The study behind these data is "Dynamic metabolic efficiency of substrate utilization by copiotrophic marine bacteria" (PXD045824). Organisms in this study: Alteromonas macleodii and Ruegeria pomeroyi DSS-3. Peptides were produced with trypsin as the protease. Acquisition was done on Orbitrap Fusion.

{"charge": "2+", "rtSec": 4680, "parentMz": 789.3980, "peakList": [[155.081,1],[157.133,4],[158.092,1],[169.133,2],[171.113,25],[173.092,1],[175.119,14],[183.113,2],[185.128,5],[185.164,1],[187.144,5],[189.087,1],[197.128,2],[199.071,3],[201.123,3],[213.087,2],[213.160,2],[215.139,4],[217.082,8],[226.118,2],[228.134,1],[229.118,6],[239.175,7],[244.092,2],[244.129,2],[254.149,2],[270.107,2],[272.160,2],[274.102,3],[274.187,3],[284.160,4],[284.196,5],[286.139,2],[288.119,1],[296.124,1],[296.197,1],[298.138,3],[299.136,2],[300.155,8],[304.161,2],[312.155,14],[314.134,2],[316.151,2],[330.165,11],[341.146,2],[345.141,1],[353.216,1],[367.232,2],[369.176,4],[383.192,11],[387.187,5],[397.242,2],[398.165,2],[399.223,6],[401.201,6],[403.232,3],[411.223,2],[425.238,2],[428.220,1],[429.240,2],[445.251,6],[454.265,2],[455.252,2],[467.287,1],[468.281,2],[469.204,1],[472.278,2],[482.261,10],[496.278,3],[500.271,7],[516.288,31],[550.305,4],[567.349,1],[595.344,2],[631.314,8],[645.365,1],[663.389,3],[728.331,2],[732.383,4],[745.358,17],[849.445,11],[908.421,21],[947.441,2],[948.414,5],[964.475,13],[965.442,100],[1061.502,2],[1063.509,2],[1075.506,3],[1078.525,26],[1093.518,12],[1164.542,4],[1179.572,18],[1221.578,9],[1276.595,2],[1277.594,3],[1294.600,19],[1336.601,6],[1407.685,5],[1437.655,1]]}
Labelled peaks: 175.119 is y1 | 274.187 is y2 | 445.251 is y4 | 516.288 is y5 | 631.314 is y6 | 745.358 is y7 | 908.421 is y8 | 965.442 is y9 | 1078.525 is y10 | 1179.572 is y11 | 1294.600 is y12 | 1407.685 is y13 | 171.113 is b2 | 284.196 is b3 | 399.223 is b4 | 500.271 is b5 | 158.092 is y1-NH3 | 428.220 is y4-NH3 | 728.331 is y7-NH3 | 948.414 is y9-NH3 | 1061.502 is y10-NH3 | 1276.595 is y12-H2O | 482.261 is b5-H2O | 595.344 is b6-H2O | 472.278 is a5 | 157.133 is internal AL-CO | 185.128 is internal AL | 187.144 is internal TI-CO | 189.087 is internal DT-CO | 197.128 is internal TI-H2O | 199.071 is internal DT-H2O | 201.123 is internal LD-CO | 215.139 is internal TI | 217.082 is internal DT | 229.118 is internal LD | 244.092 is internal DAG | 254.149 is internal TIG-H2O | 272.160 is internal TIG | 300.155 is internal ALD | 312.155 is internal LDT-H2O | 330.165 is internal LDT | 387.187 is internal DTIG | 401.201 is internal ALDT | 1277.594 is y12-H2O iso1
Peptide call: VALDTIGYNDAGNVR 0.99
Modifications: none
Elemental formula: C67H108N20O24
Theoretical neutral mass: 1576.7845 Da
Precursor error: -2.0 ppm
Intensity explained: 71%
Cleavages seen: 12 of 14
From protein: LysM domain protein (SPO2336, Q5LQZ6)
Position in protein: 397-411
Protein's organism: Ruegeria pomeroyi
Measured neutral mass: 1576.781 Da
Probably mixed in: AATDGAEDGELFVER (2+, m/z 790.36): 244.129 is b3 | 304.161 is y2 | 403.232 is y3 | 849.445 is y7 | 964.475 is y8 | 1093.518 is y9 | 1221.578 is y11 | 1336.601 is y12 | 1437.655 is y13